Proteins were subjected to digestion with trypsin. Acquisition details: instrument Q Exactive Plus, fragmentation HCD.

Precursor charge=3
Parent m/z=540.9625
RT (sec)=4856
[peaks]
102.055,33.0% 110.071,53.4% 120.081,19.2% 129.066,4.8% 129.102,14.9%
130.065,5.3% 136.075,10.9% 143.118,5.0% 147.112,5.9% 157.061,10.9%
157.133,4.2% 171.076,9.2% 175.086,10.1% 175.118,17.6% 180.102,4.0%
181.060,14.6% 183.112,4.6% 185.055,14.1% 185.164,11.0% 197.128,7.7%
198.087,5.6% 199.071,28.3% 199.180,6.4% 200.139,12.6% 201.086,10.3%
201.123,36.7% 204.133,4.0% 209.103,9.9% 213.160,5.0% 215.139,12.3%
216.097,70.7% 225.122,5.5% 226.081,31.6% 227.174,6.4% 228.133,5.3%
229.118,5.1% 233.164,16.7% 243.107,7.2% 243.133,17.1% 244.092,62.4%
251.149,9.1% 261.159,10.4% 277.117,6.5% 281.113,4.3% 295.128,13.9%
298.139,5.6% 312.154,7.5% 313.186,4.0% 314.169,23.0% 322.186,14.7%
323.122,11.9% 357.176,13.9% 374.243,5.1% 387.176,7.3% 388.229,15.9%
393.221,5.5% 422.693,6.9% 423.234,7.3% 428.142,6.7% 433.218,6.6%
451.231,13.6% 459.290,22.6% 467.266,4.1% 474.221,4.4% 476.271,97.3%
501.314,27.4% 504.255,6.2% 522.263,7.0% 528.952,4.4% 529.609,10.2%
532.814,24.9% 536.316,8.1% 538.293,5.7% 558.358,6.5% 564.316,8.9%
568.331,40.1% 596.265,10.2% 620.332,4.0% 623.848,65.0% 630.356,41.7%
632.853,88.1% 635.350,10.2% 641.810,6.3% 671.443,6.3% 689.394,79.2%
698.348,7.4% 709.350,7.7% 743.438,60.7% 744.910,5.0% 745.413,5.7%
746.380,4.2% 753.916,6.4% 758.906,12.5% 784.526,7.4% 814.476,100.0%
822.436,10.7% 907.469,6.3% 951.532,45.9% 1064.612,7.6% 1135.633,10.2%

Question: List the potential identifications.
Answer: NEIEALHALELNVR
Conf.: high
Alternatives: -

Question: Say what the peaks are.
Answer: 102.055 E immonium; 110.071 H immonium; 175.118 y1; 200.139 LN-CO internal; 201.086 EA internal; 209.103 HA internal; 215.139 EI-CO internal; 216.097 a2; 225.122 EI-H2O internal; 226.081 b2-H2O; 228.133 LN internal; 243.133 EI internal; 244.092 b2; 251.149 LH internal; 314.169 IEA internal; 322.186 ALH internal; 357.176 b3; 388.229 y3; 393.221 ALHA internal; 451.231 EALH internal; 467.266 y8-H2O++; 476.271 y8++; 501.314 y4; 532.814 y9++; 568.331 y10++; 623.848 y11-H2O++; 630.356 y5; 632.853 y11++; 689.394 y12++; 743.438 y6; 744.910 y13-H2O++; 745.413 y13-H2O++ 13C; 753.916 y13++; 814.476 y7; 951.532 y8; 1064.612 y9

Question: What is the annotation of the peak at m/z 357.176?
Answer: m/z 357.176 is labelled b3, which refers to the first 3 residues (NEI), charge 1+.

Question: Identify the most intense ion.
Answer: That peak, m/z 814.476, is y7: the last 7 residues (ALELNVR), charge 1+.